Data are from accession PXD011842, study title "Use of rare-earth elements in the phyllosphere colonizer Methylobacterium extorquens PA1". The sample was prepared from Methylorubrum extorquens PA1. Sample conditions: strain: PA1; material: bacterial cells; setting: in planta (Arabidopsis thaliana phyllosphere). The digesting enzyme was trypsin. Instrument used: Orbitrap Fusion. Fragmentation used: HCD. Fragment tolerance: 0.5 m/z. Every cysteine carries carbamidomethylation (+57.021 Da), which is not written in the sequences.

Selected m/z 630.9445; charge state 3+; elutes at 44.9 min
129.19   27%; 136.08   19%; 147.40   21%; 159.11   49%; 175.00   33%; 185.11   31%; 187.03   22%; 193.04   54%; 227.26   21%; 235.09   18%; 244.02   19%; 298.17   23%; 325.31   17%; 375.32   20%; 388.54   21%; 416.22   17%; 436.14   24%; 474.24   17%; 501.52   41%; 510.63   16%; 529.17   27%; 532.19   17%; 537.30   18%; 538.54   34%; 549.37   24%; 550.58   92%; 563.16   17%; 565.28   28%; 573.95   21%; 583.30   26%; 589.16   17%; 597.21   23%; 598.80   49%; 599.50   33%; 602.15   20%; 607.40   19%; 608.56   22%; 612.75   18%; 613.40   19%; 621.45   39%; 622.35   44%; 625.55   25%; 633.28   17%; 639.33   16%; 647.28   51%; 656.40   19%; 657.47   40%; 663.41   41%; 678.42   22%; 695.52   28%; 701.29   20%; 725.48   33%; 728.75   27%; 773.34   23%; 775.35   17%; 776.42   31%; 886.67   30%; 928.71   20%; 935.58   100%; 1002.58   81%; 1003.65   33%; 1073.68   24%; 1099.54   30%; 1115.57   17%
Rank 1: GYMNNDPPPELNDEASK [99%]
Calculated mass: 1889.8102 Da
Error: +0.8 ppm
Matched intensity: 29%
Backbone bonds with an ion: 7 of 16
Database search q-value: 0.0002
Observed mass: 1889.812 Da
Residues whose order the peaks leave open: G1-N5, P9-E10, D13-K17
Annotated peaks: 549.37 y5+; 663.41 y6+; 776.42 y7+; 1002.58 y9+; 1099.54 y10+; 550.58 y10++; 598.80 y11++; 656.40 y12++; 1115.57 b10+; 129.19 y1-H2O+; 775.35 b7-NH3+; 193.04 a2+; 136.08 imm. Y; 1003.65 y9+ M+1